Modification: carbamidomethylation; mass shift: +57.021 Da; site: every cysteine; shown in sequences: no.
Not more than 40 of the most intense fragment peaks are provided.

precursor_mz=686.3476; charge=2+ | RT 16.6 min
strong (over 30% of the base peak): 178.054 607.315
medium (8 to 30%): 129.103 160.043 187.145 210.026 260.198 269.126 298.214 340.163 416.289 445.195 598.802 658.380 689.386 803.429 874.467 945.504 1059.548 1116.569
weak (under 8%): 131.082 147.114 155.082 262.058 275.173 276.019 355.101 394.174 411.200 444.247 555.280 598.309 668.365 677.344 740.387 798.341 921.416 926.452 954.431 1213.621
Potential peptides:
1) SAPGNAANGTDGVLK (very strong)
Modified residues: none; Calculated mass: 1370.6790 Da; Mass error: +1.2 ppm; Intensity explained: 59%; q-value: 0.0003; Protein match: S-layer protein (KsCSTR_09970, A0A6G7GLF5); Protein's organism: Kuenenia stuttgartiensis; Precursor neutral mass: 1370.681 Da; Termini: one end was not made by the enzyme; Order not shown by the fragments: S1-A2, G9-D11, G12-V13
Fragment matches: 147.11 is y1, 260.20 is y2, 416.29 is y4, 689.39 is y7, 803.43 is y8, 874.47 is y9, 945.50 is y10, 1059.55 is y11, 1116.57 is y12, 1213.62 is y13, 607.32 is y13(2+), 129.10 is y1-H2O, 598.31 is y13-H2O(2+), 598.80 is y13-NH3(2+), 131.08 is a2, 677.34 is p-H2O(2+), 155.08 is internal PG, 269.13 is internal PGN, 340.16 is internal APGN, 411.20 is internal PGNAA

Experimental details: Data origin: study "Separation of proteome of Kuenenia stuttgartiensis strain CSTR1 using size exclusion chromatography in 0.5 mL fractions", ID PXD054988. The analysed material came from Candidatus Kuenenia stuttgartensis. Proteins were cut into peptides with trypsin. Mass spectrometer: Orbitrap Fusion. Fragmentation method: HCD.